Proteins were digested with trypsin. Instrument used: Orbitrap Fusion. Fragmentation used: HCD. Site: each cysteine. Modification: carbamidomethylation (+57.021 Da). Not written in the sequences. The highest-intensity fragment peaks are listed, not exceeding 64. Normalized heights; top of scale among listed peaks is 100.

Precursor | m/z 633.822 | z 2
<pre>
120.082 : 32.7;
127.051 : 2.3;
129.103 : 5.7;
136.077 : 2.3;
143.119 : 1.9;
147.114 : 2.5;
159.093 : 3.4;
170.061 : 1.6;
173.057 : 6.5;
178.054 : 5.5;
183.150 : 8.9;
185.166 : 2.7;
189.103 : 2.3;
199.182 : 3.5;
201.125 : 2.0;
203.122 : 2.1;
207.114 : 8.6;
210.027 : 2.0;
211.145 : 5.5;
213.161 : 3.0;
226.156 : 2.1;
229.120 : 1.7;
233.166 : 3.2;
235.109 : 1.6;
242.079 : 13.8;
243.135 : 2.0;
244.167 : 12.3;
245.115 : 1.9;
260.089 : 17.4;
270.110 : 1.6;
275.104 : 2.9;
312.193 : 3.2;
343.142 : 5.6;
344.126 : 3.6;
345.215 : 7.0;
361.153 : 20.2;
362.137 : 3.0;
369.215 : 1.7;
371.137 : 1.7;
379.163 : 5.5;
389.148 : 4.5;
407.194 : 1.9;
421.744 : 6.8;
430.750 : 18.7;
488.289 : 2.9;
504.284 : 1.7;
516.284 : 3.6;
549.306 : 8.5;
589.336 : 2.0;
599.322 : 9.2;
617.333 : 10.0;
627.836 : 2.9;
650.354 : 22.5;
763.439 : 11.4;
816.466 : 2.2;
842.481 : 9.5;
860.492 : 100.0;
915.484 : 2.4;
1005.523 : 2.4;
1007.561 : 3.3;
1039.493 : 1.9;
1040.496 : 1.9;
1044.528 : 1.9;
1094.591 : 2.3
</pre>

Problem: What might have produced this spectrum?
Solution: GDSFPLTGFTPK
Estimated confidence: 0.99

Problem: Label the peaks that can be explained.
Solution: 860.492 is y8 | 120.082 is F immonium | 650.354 is y6 | 430.750 is y8 2+ | 260.089 is b3 | 242.079 is b3-H2O | 244.167 is y2 | 763.439 is y7 | 617.333 is internal PLTGFT | 842.481 is y8-H2O | 183.150 is internal PL-CO | 207.114 is internal SF-CO | 549.306 is y5 | 345.215 is y3 | 421.744 is y8-H2O 2+ | 173.057 is b2 | 129.103 is y1-H2O | 211.145 is internal PL | 389.148 is b4-H2O | 516.284 is internal PLTGF | 1007.561 is y9 | 312.193 is internal PLT | 147.114 is y1 | 1094.591 is y10 | 226.156 is y2-H2O | 407.194 is internal TGFT | 369.215 is internal PLTG | 504.284 is y9 2+ | 235.109 is internal SF

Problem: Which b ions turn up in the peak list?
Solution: b2 and b3.

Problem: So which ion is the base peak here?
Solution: m/z 860.492 is labelled y8, which refers to the last 8 residues (PLTGFTPK), charge 1+.